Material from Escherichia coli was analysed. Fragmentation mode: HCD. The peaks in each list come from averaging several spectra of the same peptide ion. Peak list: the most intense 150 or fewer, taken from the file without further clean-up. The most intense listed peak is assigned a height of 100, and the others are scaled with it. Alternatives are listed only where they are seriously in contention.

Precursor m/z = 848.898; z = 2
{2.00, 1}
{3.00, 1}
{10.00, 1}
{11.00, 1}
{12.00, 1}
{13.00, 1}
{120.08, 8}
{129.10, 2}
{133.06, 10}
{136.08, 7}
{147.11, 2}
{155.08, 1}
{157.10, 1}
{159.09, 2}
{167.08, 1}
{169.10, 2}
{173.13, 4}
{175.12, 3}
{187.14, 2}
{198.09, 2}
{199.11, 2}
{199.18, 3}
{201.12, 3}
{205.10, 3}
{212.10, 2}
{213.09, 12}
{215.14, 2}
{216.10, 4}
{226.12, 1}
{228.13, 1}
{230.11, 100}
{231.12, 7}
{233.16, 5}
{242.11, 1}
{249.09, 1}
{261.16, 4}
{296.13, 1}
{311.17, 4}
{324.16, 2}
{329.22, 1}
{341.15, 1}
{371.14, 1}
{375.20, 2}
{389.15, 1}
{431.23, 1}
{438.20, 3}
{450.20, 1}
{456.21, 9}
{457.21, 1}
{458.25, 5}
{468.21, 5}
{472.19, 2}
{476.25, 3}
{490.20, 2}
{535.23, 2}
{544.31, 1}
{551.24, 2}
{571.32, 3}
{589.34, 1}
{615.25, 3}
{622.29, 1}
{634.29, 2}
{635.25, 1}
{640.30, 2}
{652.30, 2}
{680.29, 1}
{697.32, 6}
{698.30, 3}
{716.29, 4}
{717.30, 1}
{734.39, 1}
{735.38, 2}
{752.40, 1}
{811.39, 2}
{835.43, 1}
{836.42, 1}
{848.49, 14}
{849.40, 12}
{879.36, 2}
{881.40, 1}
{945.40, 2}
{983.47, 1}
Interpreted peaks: 133.06 = y1 +N, 230.11 = y2 +P, 456.21 = y4 +PE, 640.30 = y6 +PS, 697.32 = y7 +G, 945.40 = y9 +TM[Oxidation], 261.16 = b2 +FL, 375.20 = b3 +N, 476.25 = b4 +T, 589.34 = b5 +L, 752.40 = b6 +Y, 212.10 = y2-H2O, 213.09 = y2-NH3, 341.15 = y3-H2O, 438.20 = y4-H2O, 622.29 = y6-H2O, 680.29 = y7-NH3, 881.40 = y9-CH4SO, 458.25 = b4-H2O, 571.32 = b5-H2O, 734.39 = b6-H2O, 735.38 = b6-NH3, 835.43 = b7-H2O, 836.42 = b7-NH3, 233.16 = a2, 155.08 = internal GP, 187.14 = internal TL-CO, 198.09 = internal NT-H2O, 215.14 = internal TL, 216.10 = internal NT, 228.13 = internal LN, 242.11 = internal GPS, 249.09 = internal TM[Oxidation], 324.16 = internal PEP, 389.15 = internal M[Oxidation]GPS, 120.08 = F immonium, 136.08 = Y immonium, 231.12 = y2 iso1, 457.21 = y4 iso1
Possible peptides:
1) FLNTLYTM[Oxidation]GPSPEPN: secure, 99%
Modifications: oxidation on M8
Elemental formula: C76H113N17O25S
Monoisotopic mass: 1695.7814 Da
Bond coverage: 10 of 14
Source protein: Formate acetyltransferase 1 (pflB, P09373)
Residues: 357-371